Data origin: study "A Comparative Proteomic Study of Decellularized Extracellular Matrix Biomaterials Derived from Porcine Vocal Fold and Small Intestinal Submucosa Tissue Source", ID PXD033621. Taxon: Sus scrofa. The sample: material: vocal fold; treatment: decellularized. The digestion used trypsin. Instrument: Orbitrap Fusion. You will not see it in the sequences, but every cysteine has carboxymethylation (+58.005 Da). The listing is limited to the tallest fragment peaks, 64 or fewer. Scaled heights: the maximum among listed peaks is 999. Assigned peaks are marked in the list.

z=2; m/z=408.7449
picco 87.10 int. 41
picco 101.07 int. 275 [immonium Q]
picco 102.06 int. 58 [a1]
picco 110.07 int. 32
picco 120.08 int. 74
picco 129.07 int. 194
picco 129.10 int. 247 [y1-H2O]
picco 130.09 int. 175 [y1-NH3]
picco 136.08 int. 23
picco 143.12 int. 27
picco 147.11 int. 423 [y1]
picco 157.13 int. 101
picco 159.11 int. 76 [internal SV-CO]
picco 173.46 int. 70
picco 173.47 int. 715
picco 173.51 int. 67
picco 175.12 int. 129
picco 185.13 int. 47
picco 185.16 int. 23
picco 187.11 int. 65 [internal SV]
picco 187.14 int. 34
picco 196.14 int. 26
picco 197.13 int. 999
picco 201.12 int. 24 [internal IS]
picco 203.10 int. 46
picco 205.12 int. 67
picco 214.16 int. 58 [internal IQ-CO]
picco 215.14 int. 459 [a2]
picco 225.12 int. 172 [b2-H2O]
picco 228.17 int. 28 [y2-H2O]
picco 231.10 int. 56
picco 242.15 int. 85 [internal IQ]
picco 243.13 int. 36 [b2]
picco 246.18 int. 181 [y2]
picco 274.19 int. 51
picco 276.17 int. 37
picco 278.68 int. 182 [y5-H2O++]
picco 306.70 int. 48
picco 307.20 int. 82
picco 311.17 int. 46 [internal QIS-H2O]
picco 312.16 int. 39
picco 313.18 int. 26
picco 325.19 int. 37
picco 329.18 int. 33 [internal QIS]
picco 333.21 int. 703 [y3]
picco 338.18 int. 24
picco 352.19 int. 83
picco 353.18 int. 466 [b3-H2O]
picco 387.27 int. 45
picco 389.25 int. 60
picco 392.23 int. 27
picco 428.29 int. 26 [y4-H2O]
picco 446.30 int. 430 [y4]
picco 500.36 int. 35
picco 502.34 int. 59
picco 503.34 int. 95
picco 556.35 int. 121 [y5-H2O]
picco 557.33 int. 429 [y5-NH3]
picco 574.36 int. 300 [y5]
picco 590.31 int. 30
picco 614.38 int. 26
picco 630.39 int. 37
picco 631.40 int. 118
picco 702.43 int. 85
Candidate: EIQISVK
Confidence: secure
Calculated mass: 815.4753 Da
Error: -0.0 ppm
Cleavages seen: 5 of 6
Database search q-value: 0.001
Observed mass: 815.475 Da
Order taken from the database: E1-I2